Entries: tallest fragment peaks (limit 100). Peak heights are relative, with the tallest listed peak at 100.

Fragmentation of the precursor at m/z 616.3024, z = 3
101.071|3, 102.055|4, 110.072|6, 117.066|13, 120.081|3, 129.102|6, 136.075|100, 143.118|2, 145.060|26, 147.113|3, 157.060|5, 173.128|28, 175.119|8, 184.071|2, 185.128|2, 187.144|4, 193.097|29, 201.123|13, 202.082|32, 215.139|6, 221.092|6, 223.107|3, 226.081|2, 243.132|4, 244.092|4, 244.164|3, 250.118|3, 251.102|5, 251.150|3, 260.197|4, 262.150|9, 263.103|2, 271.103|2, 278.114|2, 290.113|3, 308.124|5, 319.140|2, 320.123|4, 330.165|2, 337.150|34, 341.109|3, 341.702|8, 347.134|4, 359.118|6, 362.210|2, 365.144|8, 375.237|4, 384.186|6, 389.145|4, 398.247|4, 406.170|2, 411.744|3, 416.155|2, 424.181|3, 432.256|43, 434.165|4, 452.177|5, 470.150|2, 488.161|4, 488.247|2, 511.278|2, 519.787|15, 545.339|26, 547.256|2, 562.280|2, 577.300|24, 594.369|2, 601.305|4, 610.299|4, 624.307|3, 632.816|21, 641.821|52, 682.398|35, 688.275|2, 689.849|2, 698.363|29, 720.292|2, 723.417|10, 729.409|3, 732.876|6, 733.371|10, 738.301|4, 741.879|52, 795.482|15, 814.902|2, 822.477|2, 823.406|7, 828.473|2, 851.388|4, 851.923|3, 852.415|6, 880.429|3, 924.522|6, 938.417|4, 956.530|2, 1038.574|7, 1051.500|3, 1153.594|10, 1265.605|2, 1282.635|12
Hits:
* SGGYSIEDNELHIGLSR 0.99
Modified residues: none
Elemental formula: C78H123N23O29
Precursor error: -0.2 ppm
Bond coverage: 16 of 16
Organism: Marchantia polymorpha
Fragment ions:
- 175.119: y1
- 262.150: y2
- 375.237: y3
- 432.256: y4
- 545.339: y5
- 682.398: y6
- 341.702: y6++
- 795.482: y7
- 398.247: y7++
- 924.522: y8
- 1038.574: y9
- 519.787: y9++
- 1153.594: y10
- 577.300: y10++
- 1282.635: y11
- 641.821: y11++
- 698.363: y12++
- 741.879: y13++
- 823.406: y14++
- 851.923: y15++
- 880.429: y16++
- 145.060: b2
- 202.082: b3
- 365.144: b4
- 452.177: b5
- 511.278: y9-NH3++
- 1265.605: y11-NH3
- 632.816: y11-H2O++
- 689.849: y12-NH3++
- 732.876: y13-H2O++
- 733.371: y13-NH3++
- 814.902: y14-NH3++
- 184.071: b3-H2O
- 347.134: b4-H2O
- 434.165: b5-H2O
- 117.066: a2
- 337.150: a4
- 424.181: a5
- 610.299: p-H2O+++
- 173.128: internal SI-CO
- 193.097: internal GY-CO
- 201.123: internal SI
- 215.139: internal IE-CO
- 221.092: internal GY
- 223.107: internal YS-CO
- 226.081: internal NE-H2O
- 243.132: internal IE
- 244.092: internal NE
- 251.102: internal YS
- 251.150: internal LH
- 278.114: internal GGY
- 290.113: internal GYS-H2O
- 308.124: internal GYS
- 330.165: internal SIE
- 341.109: internal EDN-H2O
- 359.118: internal EDN
- 488.161: internal EDNE
- 102.055: Imm-E
- 110.072: Imm-H
- 136.075: Imm-Y
Likely co-fragmented peptide: RAVAPVEVAQVAEITAPK (3+, m/z 617.02): y1 147.113, y2 244.164, b6 594.369, b7 723.417, y7 729.409, b8 822.477

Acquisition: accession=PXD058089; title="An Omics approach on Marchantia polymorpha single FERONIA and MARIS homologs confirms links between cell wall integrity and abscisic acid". Sample species: Marchantia polymorpha. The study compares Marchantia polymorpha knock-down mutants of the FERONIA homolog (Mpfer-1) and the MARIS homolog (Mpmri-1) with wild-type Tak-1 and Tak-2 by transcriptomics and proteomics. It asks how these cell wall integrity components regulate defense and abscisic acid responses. Conditions of this sample: run type: fraction series; material: thallus with rhizoids; pooled conditions: Tak-1, Tak-2, Mpfer-1, Mpmri-1; extract: strong cation exchange fractionation; fraction: SCX fraction 8. Protein digestion was performed with trypsin. Setup: Q Exactive Plus, HCD.